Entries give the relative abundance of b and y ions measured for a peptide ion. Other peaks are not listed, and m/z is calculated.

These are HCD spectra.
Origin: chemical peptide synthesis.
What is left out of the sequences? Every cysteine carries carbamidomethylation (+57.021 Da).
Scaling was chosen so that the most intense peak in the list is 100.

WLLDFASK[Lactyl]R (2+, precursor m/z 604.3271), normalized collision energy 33
175.1190 17 y1
300.1707 31 b2
375.2350 1 y2
413.2547 2 b3
462.2671 12 y3
533.3042 23 y4
680.3726 48 y5
795.3995 50 y6
908.4836 100 y7
1021.5677 20 y8

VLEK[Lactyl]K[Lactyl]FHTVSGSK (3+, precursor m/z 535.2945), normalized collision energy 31
147.1128 37 y1
213.1598 69 b2
234.1448 16 y2
291.1663 22 y3
342.2024 6 b3
358.1903 10 y7^2+
378.1983 35 y4
431.7245 8 y8^2+
477.2667 20 y5
513.7845 2 b7^2+
531.7825 23 y9^2+
564.3084 7 b8^2+
578.3144 48 y6
613.8426 1 b9^2+
631.8406 87 y10^2+
657.3586 6 b10^2+
696.3619 100 y11^2+
715.3734 35 y7
729.3854 1 b12^2+
742.4345 1 b5
752.9039 85 y12^2+
862.4418 41 y8
1026.5619 1 b7
1062.5579 30 y9
1127.6095 6 b8
1262.6740 6 y10

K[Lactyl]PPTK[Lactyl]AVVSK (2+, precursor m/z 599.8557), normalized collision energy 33
147.1128 10 y1
234.1448 21 y2
298.1761 16 b2
333.2133 8 y3
348.7000 1 b5^2+
384.2185 3 b6^2+
395.2289 4 b3
402.7449 1 y7^2+
432.2816 4 y4
451.2713 24 y8^2+
496.2766 4 b4
499.7977 100 y9^2+
503.3188 5 y5
696.3926 3 b5
703.4349 6 y6
767.4298 8 b6
804.4825 7 y7
866.4982 9 b7
901.5353 86 y8
965.5666 4 b8
998.5881 31 y9

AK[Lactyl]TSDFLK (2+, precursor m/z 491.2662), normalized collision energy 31
147.1128 33 y1
260.1969 16 y2
272.1605 38 b2
305.1658 1 y5^2+
373.2082 9 b3
407.2653 13 y3
418.2134 1 b7^2+
455.7477 21 y7^2+
460.2402 1 b4
522.2922 7 y4
575.2672 3 b5
609.3243 20 y5
710.3719 100 y6
722.3356 1 b6
835.4196 1 b7
910.4880 5 y7

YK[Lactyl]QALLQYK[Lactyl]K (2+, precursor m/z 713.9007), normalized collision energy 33
147.1128 22 y1
347.2289 57 y2
364.1867 100 b2
492.2453 30 b3
510.2922 52 y3
563.2824 18 b4
632.3690 9 y9^2+
638.3508 30 y4
676.3665 9 b5
751.4349 47 y5
789.4505 9 b6
864.5189 32 y6
917.5091 8 b7
935.5560 64 y7
1063.6146 56 y8
1263.7307 5 y9

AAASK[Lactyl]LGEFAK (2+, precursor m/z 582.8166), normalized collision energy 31
143.0815 100 b2
147.1128 25 y1
214.1186 25 b3
218.1499 20 y2
301.1506 7 b4
365.2183 22 y3
400.7111 1 b8^2+
432.7449 11 y7^2+
474.2453 1 b9^2+
476.2609 17 y8^2+
494.2609 8 y4
501.2667 7 b5
509.7638 1 b10^2+
511.7795 5 y9^2+
551.2824 68 y5
614.3508 2 b6
664.3665 65 y6
800.4149 2 b8
864.4825 26 y7
947.4833 1 b9
951.5146 39 y8
1018.5204 1 b10
1022.5517 29 y9
1093.5887 3 y10

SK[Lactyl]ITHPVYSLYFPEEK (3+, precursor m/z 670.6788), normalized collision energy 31
147.1128 33 y1
201.1234 15 b3^2+
276.1554 29 y2
288.1554 75 b2
320.1767 8 b5^2+
368.7030 6 b6^2+
401.2395 15 b3
406.6949 6 y6^2+
418.2372 10 b7^2+
499.7689 13 b8^2+
502.2508 100 y4
506.7529 6 y8^2+
588.2846 4 y9^2+
639.3461 30 b5
649.3192 33 y5
686.3452 10 y11^2+
754.8746 9 y12^2+
803.4192 13 b13^2+
812.3825 13 y6
835.4672 5 b7
861.9405 3 y14^2+
925.4666 21 y7
932.4618 2 b15^2+
1012.4986 11 y8
1085.5626 6 b9
1175.5619 27 y9
1198.6466 6 b10
1274.6304 4 y10
1361.7100 13 b11
1371.6831 23 y11

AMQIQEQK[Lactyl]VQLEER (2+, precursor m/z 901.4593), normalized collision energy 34
175.1190 37 y1
203.0849 27 b2
304.1616 28 y2
331.1435 83 b3
433.2041 15 y3
444.2275 5 b4
546.2882 38 y4
572.2861 4 b5
674.3468 49 y5
773.4152 44 y6
973.5313 33 y7
1101.5898 46 y8
1128.5718 4 b9
1230.6324 71 y9
1358.6910 100 y10
1471.7751 44 y11
1599.8336 9 y12

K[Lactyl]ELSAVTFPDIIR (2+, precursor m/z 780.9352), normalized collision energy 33
175.1190 21 y1
288.2030 6 y2
330.1660 82 b2
401.2871 28 y3
443.2500 43 b3
516.3140 2 y4
530.2820 6 b4
601.3192 5 b5
613.3668 42 y5
700.3876 2 b6
760.4352 32 y6
861.4828 95 y7
960.5513 63 y8
1031.5884 52 y9
1118.6205 100 y10
1231.7045 85 y11
1360.7471 19 y12

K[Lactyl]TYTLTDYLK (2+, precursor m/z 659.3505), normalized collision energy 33
147.1128 48 y1
260.1969 19 y2
302.1711 48 b2
423.2602 36 y3
448.2240 3 b7^2+
465.2344 18 b3
538.2871 20 y4
559.2924 3 y9^2+
566.2820 12 b4
639.3348 38 y5
679.3661 4 b5
752.4189 33 y6
853.4666 60 y7
895.4407 4 b7
1016.5299 100 y8
1117.5775 49 y9